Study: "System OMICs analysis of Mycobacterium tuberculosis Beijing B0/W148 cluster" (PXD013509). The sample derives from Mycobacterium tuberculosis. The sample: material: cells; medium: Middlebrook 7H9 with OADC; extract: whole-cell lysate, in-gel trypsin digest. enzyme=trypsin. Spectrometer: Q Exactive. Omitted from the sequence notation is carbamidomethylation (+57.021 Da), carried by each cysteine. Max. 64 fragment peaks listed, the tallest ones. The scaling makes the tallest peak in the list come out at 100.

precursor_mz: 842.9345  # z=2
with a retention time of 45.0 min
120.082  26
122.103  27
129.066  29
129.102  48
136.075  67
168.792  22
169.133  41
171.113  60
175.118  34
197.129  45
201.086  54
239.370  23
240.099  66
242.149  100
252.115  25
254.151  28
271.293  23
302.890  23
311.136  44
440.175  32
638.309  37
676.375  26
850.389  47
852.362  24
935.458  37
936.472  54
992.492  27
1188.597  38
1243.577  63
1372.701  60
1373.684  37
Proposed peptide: VAAAPSPVAAAFNDEVR
Certainty: very high
Next best: none found
Formula: C74H117N21O24 | Calculated monoisotopic mass: 1683.8580 Da | Share of listed intensity explained: 34% | Bond coverage: 8 of 16 | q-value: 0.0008 | From protein: Anti-sigma-K factor RskA (rskA, P9WGX5) | Position in protein: 33-49 | Protein's organism: Mycobacterium tuberculosis | Observed mass: 1683.854 Da | Residues whose order the peaks leave open: V1-A2, P7-V8, A11-V16
Peak annotations:
mz,ion
175.118,y1
850.389,y7
992.492,y9
1188.597,y11
638.309,y12++
1372.701,y13
171.113,b2
242.149,b3
120.082,immonium F